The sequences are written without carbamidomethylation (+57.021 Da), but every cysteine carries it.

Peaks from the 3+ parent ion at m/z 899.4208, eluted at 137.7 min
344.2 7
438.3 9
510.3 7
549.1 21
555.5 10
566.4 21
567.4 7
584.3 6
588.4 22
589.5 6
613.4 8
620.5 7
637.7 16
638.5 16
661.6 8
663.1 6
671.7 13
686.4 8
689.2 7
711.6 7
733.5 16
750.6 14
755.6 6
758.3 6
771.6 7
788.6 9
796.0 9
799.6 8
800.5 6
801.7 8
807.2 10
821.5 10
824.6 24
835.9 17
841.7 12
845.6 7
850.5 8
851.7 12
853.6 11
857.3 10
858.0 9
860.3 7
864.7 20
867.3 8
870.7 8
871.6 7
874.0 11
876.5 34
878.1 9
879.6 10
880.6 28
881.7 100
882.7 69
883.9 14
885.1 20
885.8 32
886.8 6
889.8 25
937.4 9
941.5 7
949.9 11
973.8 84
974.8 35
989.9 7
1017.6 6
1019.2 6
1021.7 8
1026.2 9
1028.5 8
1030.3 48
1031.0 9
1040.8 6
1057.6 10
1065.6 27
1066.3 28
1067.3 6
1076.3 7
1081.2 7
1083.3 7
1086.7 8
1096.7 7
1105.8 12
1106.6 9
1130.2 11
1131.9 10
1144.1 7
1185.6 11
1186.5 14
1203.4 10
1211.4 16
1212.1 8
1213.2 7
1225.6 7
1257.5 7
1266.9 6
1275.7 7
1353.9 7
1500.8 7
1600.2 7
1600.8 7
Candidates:
* YYGGGYGSTQ[Deamidated]ATFM[Oxidation]VFQALAQYQK (confidence 55%)
* YYGGGYGSTQATFM[Oxidation]VFQALAQYQK selected as M+1 (confidence 25%)
Deamidation and a 13C precursor both add about 1 Da.
Neutral mass: 2695.241 Da
Matched peaks (top candidate): y3 at 438.3, y9(2+) at 549.1, y4 at 566.4, y4 13C at 567.4, y5-NH3 at 620.5, y5 at 637.7, y6-NH3 at 733.5, y6 at 750.6, y13(2+) at 796.0, y7 at 821.5, b18(2+) at 973.8, b10-H2O at 1017.6, b19-H2O(2+) at 1021.7, b19(2+) at 1030.3, b20(2+) at 1066.3, y9 at 1096.7, b21(2+) at 1130.2, y22(2+) at 1185.6, b23(2+) at 1275.7, b15 at 1600.8

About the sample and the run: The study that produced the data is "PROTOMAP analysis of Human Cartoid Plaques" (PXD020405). Sampled organism(s): Homo sapiens. Experimental condition: material: carotid atherosclerotic plaque tissue; clinical group: carotid atherosclerosis; method: SDS-PAGE in-gel tryptic digest, label-free LC-MS/MS; fraction: gel band 4. Cleaved with trypsin. The fragmentation method was CID. The fragment scans are low resolution (about ±0.5 m/z).